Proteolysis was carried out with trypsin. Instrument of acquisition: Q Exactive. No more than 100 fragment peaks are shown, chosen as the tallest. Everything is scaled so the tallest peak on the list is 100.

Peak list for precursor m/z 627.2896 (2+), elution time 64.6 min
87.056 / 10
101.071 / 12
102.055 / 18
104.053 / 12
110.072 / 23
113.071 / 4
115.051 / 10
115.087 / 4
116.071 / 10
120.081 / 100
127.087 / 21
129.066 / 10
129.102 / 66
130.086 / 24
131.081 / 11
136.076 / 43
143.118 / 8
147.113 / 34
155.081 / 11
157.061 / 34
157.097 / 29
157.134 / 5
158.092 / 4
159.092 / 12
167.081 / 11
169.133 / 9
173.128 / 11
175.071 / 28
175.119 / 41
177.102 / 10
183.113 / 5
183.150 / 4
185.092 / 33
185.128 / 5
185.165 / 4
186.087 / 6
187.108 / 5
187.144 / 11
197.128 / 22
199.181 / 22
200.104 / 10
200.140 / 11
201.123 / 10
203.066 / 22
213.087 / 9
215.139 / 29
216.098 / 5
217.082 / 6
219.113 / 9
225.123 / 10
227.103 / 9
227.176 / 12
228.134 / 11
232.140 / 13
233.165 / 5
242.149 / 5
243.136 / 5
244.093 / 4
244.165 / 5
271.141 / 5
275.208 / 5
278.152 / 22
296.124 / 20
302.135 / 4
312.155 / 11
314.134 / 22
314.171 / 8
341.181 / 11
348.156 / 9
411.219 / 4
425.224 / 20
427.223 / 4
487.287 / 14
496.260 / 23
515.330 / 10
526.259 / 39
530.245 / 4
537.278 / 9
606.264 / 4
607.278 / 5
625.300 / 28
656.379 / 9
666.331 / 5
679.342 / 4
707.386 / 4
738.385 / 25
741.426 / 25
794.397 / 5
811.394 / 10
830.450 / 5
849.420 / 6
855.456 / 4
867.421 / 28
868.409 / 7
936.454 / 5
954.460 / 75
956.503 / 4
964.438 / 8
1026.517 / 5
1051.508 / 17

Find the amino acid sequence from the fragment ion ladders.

The precursor at m/z 627.2896 with charge 2+ has a neutral mass of 1252.565 Da.

y ladder from the C-terminus, baseline water + proton = 19.018:
y1 147.113: +128.095 = K
y2 278.152: +131.039 = M
y3 425.224: +147.072 = F
y4 496.260: +71.036 = A
y5 625.300: +129.040 = E
y6 738.385: +113.085 = L/I
y7 867.421: +129.036 = E
y8 954.460: +87.039 = S
y9 1051.508: +97.048 = P
What remains between the final y ion and the whole peptide (MH+)? 202.06 = perhaps A + M, or D + S (order unknown)

What the steps support is <gap 202.06>PSELEAFMK; they leave the rest open. Mass does not tell L from I, so L stands for either.

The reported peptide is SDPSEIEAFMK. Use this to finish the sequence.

202.06: SD, 202.059 by calculation
Total: 1252.565 Da calculated, 1252.565 Da from the precursor.

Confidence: 0.99
Ion assignments: y1 at 147.113, y2 at 278.152, y3 at 425.224, y4 at 496.260, y5 at 625.300, y6 at 738.385, y7 at 867.421, y8 at 954.460, y9 at 1051.508, y9²⁺ at 526.259, b2 at 203.066, y1-H2O at 129.102, y1-NH3 at 130.086, y7-H2O at 849.420, y8-H2O at 936.454, a2 at 175.071, internal-PSE-H2O at 296.124, internal-PSE at 314.134, internal-IEA at 314.171, internal-EAF at 348.156, Imm-E at 102.055, Imm-M at 104.053, Imm-F at 120.081